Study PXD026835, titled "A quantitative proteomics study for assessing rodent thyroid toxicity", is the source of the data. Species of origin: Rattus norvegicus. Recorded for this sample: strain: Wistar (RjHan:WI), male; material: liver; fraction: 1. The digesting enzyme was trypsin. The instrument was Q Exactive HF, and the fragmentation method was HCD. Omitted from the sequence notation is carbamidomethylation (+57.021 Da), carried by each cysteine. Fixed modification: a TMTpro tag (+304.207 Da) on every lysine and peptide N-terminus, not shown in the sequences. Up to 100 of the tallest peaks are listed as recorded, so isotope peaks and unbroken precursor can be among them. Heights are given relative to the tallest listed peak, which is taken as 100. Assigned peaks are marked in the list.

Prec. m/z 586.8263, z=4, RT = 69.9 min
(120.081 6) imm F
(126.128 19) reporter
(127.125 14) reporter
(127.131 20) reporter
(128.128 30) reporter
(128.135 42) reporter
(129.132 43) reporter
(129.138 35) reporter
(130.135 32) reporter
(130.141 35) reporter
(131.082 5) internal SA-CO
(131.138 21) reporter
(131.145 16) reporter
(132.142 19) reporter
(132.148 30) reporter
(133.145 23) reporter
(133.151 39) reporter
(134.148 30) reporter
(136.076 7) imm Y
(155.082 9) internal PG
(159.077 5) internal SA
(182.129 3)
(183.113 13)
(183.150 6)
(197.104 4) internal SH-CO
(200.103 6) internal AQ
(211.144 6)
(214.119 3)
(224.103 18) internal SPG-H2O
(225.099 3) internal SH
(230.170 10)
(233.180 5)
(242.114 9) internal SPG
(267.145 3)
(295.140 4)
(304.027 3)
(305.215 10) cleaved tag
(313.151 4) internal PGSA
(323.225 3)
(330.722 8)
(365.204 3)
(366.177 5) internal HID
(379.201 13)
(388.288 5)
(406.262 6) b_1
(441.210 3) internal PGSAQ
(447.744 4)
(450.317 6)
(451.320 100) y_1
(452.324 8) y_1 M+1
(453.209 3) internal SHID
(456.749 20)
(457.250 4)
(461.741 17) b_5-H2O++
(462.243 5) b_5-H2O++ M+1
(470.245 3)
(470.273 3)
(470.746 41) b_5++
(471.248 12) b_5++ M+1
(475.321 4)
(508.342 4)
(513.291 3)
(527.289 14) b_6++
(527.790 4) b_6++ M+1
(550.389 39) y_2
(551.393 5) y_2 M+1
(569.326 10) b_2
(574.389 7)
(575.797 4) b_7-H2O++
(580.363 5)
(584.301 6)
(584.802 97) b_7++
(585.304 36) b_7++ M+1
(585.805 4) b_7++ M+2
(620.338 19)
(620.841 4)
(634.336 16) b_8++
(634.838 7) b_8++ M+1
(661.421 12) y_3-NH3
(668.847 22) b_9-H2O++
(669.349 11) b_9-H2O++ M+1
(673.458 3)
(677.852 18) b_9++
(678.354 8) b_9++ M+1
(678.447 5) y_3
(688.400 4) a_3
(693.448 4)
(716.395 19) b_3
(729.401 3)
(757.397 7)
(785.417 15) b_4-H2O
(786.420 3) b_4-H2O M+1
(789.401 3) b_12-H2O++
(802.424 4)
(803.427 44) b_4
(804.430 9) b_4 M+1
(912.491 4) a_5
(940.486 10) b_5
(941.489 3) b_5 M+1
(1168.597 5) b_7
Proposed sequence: TYFSHIDVSPGSAQVK
Estimated confidence: 0.99
Competing matches: none found
Modifications: only the fixed ones
Calculated mass: 2343.2720 Da
Mass error: +1.7 ppm
Matched intensity: 85%
Cleavages seen: 12 of 15
Precursor neutral mass: 2343.276 Da
Order taken from the database: P10-A13